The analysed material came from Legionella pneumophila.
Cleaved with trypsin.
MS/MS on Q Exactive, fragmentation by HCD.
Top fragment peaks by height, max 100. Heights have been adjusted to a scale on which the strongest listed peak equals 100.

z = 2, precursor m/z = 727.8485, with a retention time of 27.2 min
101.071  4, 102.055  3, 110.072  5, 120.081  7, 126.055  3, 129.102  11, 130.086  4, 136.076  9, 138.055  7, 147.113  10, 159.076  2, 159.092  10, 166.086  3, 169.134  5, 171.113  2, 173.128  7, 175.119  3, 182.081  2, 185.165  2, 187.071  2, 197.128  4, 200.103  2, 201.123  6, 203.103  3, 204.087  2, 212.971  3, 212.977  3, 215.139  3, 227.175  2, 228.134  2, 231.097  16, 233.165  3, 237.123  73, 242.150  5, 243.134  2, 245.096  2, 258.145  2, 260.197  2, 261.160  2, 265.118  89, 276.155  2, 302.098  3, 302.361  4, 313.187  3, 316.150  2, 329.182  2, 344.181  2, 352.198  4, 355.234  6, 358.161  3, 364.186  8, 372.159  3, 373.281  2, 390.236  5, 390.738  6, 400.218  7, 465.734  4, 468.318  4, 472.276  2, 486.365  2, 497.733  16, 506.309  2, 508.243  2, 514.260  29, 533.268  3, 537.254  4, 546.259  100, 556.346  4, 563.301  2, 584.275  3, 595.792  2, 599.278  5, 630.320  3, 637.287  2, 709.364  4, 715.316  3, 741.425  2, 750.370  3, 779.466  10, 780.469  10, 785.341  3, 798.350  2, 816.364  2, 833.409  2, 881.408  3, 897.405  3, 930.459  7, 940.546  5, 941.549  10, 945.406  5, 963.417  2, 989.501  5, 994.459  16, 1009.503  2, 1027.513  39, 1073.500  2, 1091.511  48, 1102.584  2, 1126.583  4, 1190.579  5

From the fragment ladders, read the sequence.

Converting the precursor at m/z 727.8485 (2+) to neutral mass gives 1453.682 Da.

Starting from water plus a proton (19.018), the y series reads from the C-terminus:
y1 147.113: +128.095 = K
y2 276.155: +129.042 = E
y4 508.243: +232.088 = a gap consistent with M + T
y5 637.287: +129.044 = E
y6 750.370: +113.083 = L/I
y7 897.405: +147.035 = M(+15.99)
y8 994.459: +97.054 = P
y9 1091.511: +97.052 = P
y10 1190.579: +99.068 = V
What remains between the final y ion and the whole peptide (MH+)? 264.11 = a gap consistent with T + Y

Reading from the N-terminal end, the b series starts at a proton (1.007):
b2 265.118: +264.111 = a gap consistent with T + Y
b3 364.186: +99.068 = V

These singly charged ions give only part of the sequence: [264.111 Da]VPPM[Oxidation]LE[232.088 Da]EK. Any L could be I.

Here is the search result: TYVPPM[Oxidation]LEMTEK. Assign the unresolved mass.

264.111: TY, 264.111 by calculation
232.088: MT, 232.088 by calculation
Calculated mass 1453.683 Da; observed 1453.682 Da.

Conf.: near certain
Fragment assignments: y9 2+ (546.259), b2 (265.118), a2 (237.123), y9 (1091.511), y9-CH4SO (1027.513), y9-CH4SO 2+ (514.260), y8 2+ (497.733), internal TE (231.097), y8 (994.459), y1-H2O (129.102), y1 (147.113), imm(Y) (136.076), b3 (364.186), y8-CH4SO (930.459), internal VP-CO (169.134), y10 (1190.579), y9-H2O 2+ (537.254), internal VP (197.128), y1-NH3 (130.086), y10-CH4SO (1126.583), y8-CH4SO 2+ (465.734), internal PPM[Oxidation]LE (584.275), internal TE-CO (203.103), y6 (750.370), y7 (897.405), internal PPM[Oxidation]LEM (715.316), imm(E) (102.055), internal LE-CO (215.139), y2-H2O (258.145), y9-H2O (1073.500), internal LE (243.134), y10 2+ (595.792), y5 (637.287), y7-CH4SO (833.409), y2 (276.155), internal PM[Oxidation] (245.096), y4 (508.243)